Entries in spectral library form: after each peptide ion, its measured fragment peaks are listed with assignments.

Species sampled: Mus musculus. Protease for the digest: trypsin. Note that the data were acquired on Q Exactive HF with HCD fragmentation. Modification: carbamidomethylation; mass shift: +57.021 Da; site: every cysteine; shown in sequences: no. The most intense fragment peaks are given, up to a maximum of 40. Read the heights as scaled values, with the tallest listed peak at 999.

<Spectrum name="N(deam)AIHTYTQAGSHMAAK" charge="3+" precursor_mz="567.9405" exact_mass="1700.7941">
<masses>110.072 120.081 129.103 130.086 136.076 147.113 159.076 173.129 175.119 187.072 201.124 210.463 218.150 221.104 237.124 239.114 251.150 253.166 269.107 282.120 289.187 303.308 340.142 408.246 413.161 420.227 437.215 484.198 520.253 538.263 555.236 557.288 571.320 628.352 629.355 683.316 699.391 772.379 886.429 887.431</masses>
<heights>999 104 607 324 268 287 203 81 263 102 156 68 81 85 180 145 102 159 71 143 81 92 74 127 86 122 140 125 97 115 94 85 94 85 141 85 115 183 330 477</heights>
<annotation>"immonium H" "" "y1-18" "y1-17" "immonium Y" "y1" "a2" "" "" "b2" "y2-17" "" "y2" "internal HT-18" "" "internal HT" "internal IH" "" "internal HM" "internal GSH" "y3" "" "internal HMA" "" "internal GSHM" "y4" "b4" "" "b5-18" "b5" "" "y5" "" "" "" "b6-18" "" "y8" "" ""</annotation>
</Spectrum>
Confidence in the match: confident, 98%